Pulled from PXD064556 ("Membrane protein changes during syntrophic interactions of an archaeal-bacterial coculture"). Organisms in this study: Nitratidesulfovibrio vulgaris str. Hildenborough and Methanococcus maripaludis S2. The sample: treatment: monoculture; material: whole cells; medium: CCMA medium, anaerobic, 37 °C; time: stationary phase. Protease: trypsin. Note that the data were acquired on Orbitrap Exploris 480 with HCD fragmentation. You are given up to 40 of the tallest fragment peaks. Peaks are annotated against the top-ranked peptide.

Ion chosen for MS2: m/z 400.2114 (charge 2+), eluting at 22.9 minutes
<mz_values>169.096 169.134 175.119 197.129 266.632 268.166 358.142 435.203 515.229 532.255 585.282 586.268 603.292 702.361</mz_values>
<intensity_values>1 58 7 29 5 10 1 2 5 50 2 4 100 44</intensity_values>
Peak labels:
175.119: y1
435.203: y3
532.255: y4
266.632: y4 2+
603.292: y5
702.361: y6
197.129: b2
268.166: b3
515.229: y4-NH3
585.282: y5-H2O
586.268: y5-NH3
169.134: a2
169.096: internal AP
358.142: internal PME
Proposed sequence: PVAPMER
How sure: very strong
Mods: none
Chemical formula: C34H58N10O10S
Protein match: Archaeal histone B (HMmB, Q6LXK3)
Location: 5-11
Termini: one end was not made by the enzyme
Stretches of unproven order: M5-E6